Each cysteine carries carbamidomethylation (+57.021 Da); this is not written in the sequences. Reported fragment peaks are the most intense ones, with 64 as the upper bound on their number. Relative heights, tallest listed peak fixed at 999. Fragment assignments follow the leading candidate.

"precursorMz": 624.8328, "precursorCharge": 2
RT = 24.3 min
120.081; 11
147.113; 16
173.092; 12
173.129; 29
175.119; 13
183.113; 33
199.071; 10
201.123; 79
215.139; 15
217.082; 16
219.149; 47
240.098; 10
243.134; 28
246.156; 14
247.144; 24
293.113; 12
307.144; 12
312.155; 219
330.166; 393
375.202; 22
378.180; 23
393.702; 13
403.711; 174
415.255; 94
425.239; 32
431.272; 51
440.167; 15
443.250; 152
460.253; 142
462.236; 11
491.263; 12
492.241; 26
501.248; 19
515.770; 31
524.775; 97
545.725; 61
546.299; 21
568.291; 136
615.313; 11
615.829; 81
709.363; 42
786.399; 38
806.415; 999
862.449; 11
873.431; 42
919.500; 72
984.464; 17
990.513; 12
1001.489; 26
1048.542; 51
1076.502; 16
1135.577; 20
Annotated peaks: 173.129 [a2]; 175.119 [y1]; 183.113 [b2-18]; 199.071 [internal-SE-18]; 201.123 [b2]; 215.139 [internal-EL-28]; 217.082 [internal-SE]; 243.134 [internal-EL]; 246.156 [y2]; 312.155 [b3-18]; 330.166 [b3]; 403.711 [y7(2+)]; 415.255 [a4]; 425.239 [b4-18]; 431.272 [y4]; 443.250 [b4]; 460.253 [y8(2+)]; 515.770 [y9-18(2+)]; 524.775 [y9(2+)]; 546.299 [y5]; 568.291 [y10(2+)]; 615.829 [precursor-18(2+)]; 709.363 [y6]; 806.415 [y7]; 919.500 [y8]; 1048.542 [y9]; 1135.577 [y10]
Candidate sequences:
* LSELPYDGKAR, probability 0.99
Modified residues: none
Formula: C55H89N15O18
Calculated mass: 1247.6510 Da
Precursor mass error: +0.0 ppm
Precursor neutral mass: 1247.651 Da

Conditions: Recorded for this sample: run type: standard. Acquired with HCD fragmentation. Material: synthetic peptides.